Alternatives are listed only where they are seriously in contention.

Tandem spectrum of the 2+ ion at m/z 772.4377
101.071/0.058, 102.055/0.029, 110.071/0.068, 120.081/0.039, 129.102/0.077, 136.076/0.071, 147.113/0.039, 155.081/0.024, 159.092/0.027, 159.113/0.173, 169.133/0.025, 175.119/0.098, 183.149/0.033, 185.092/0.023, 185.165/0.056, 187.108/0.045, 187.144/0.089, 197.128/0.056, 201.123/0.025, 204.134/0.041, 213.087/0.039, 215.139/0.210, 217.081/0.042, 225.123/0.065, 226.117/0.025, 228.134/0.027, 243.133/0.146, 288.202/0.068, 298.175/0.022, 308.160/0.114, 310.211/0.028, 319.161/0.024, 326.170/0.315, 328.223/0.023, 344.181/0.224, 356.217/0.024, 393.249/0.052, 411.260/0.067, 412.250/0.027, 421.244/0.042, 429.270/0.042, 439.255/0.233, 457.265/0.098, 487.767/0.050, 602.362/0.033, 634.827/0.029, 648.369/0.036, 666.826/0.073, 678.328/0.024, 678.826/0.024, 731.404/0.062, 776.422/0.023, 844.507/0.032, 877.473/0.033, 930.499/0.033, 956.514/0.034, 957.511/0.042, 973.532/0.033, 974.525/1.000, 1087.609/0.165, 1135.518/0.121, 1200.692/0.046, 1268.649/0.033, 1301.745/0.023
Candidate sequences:
1) ELTIIPTQATSTIR	high
PTMs: none
Calculated mass: 1542.8617 Da
Error: -0.6 ppm
Share of listed intensity explained: 61%
Bonds covered: 9 of 13
Protein's organism: Drosophila melanogaster
Order not shown by the fragments: E1-L2, A9-T12
Matched peaks:
101.071: Imm-Q
102.055: a1+
175.119: y1+
215.139: a2+
225.123: b2-H2O+
243.133: b2+
288.202: y2+
310.211: internal-LTI-H2O
326.170: b3-H2O+
328.223: internal-LTI
344.181: b3+
429.270: a4+
439.255: b4-H2O+
457.265: b4+
487.767: y9++
648.369: y6+
776.422: y7+
877.473: y8+
956.514: y9-H2O+
974.525: y9+
1087.609: y10+
1200.692: y11+
1301.745: y12+

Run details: The sample derives from Drosophila melanogaster. Protease used: trypsin. Instrument: Q Exactive; fragmentation: HCD.